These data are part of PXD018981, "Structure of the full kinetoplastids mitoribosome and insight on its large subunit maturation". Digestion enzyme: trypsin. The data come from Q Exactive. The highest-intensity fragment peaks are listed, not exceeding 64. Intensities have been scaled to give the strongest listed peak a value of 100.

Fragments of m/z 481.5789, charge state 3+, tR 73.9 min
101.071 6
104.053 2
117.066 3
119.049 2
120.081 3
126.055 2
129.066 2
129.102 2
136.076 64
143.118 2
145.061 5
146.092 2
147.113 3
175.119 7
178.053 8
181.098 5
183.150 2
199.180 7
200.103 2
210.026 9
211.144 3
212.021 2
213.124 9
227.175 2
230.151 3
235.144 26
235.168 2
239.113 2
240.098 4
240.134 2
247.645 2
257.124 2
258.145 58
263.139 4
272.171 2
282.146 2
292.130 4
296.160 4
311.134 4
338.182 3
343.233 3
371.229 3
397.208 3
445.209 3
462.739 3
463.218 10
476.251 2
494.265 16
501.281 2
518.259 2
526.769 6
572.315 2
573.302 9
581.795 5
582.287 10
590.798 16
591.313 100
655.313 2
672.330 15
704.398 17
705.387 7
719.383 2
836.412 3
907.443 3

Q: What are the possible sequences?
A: VYQQAMLDRYR [very high, 99%]

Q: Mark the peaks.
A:
immonium Y 136.08
a2 235.14
y9++ 590.80
y10++ 672.33
y9-NH3++ 582.29
y1 175.12
y8++ 526.77
immonium Q 101.07
y9-H2O++ 581.80
b2 263.14
y7++ 462.74
y7-NH3 907.44
y2 338.18
y6-NH3 836.41
y3++ 247.65
y8-NH3++ 518.26
immonium M 104.05
Probably mixed in: SGLLPPSYK/2 at m/z 481.27, with b2 145.06, y1 147.11, b3 258.15, b4 371.23, y3 397.21, y5 591.31, y6 704.40